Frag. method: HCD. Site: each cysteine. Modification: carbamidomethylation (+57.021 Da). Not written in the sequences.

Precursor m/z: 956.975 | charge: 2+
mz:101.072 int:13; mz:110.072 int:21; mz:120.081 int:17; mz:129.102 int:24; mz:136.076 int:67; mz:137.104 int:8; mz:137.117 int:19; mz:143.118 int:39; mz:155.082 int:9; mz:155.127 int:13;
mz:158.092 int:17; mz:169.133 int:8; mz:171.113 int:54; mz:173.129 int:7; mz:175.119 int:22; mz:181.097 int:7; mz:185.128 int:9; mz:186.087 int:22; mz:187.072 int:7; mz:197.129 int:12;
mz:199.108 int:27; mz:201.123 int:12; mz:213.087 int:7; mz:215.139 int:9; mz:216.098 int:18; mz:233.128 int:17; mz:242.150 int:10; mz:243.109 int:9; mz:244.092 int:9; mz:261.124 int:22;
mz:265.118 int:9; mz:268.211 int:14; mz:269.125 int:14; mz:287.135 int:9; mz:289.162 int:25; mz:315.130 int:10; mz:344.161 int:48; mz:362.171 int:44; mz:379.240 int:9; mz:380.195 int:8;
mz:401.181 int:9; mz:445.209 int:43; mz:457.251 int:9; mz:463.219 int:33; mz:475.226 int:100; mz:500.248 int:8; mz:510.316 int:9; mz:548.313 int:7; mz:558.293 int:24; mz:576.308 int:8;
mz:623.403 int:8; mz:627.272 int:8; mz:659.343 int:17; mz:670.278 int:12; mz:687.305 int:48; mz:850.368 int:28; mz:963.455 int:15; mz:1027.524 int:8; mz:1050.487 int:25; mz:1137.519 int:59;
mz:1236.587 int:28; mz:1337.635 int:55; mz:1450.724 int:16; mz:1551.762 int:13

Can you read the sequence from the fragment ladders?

Converting the precursor at m/z 956.975 (2+) to neutral mass gives 1911.935 Da.

Stepping through the y ions from the C-terminus, beginning from water plus a proton (19.018):
y1 175.119: +156.101 = R
y ion 289.162: +114.043 = a mass that would fit N, or G + G
y ion 475.226: +186.064 = a mass that would fit W, or A + D, or E + G
y ion 687.305: +212.079 = a mass that would fit D + P
y ion 850.368: +163.063 = Y
y ion 963.455: +113.087 = L/I
y ion 1050.487: +87.032 = S
y ion 1137.519: +87.032 = S
y ion 1236.587: +99.068 = V
y ion 1337.635: +101.048 = T
y ion 1450.724: +113.089 = L/I
y ion 1551.762: +101.038 = T
Taking the last y ion from MH+ leaves 361.18 = unidentified residues

b series, reading in from the N-terminus, initial value a proton (1.007):
b2 199.108: +198.101 = a mass that would fit P + T
b3 362.171: +163.063 = Y
b4 463.219: +101.048 = T
b5 576.308: +113.089 = L/I

So far the sequence reads {198.101}YTLTVSSLY{212.079}{186.064}{114.043}R, with masses in place of the unread parts. Each L may be isoleucine.

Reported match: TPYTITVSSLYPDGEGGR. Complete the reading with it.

TP weighs 198.100, for the gap of 198.101.
PD weighs 212.080, for the gap of 212.079.
GE weighs 186.064, for the gap of 186.064.
GG weighs 114.043, for the gap of 114.043.
The peptide's calculated mass is 1911.921 Da.

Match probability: 99%
Annotated peaks:
136.076  imm Y
158.092  y1-NH3
171.113  a2
173.129  int(TV-CO)
175.119  y1
181.097  b2-H2O
187.072  int(GE)
197.129  int(TI-H2O)
199.108  b2
201.123  int(TV)
213.087  int(PD)
215.139  int(TI)
233.128  int(PY-CO)
244.092  int(GEG)
261.124  int(PY)
265.118  int(YT)
289.162  y3
344.161  b3-H2O
362.171  b3
401.181  y4-NH3
445.209  b4-H2O
463.219  b4
475.226  y5
548.313  a5
558.293  b5-H2O
576.308  b5
659.343  b6-H2O
670.278  y7-NH3
687.305  y7
850.368  y8
963.455  y9
1050.487  y10
1137.519  y11
1236.587  y12
1337.635  y13
1450.724  y14
1551.762  y15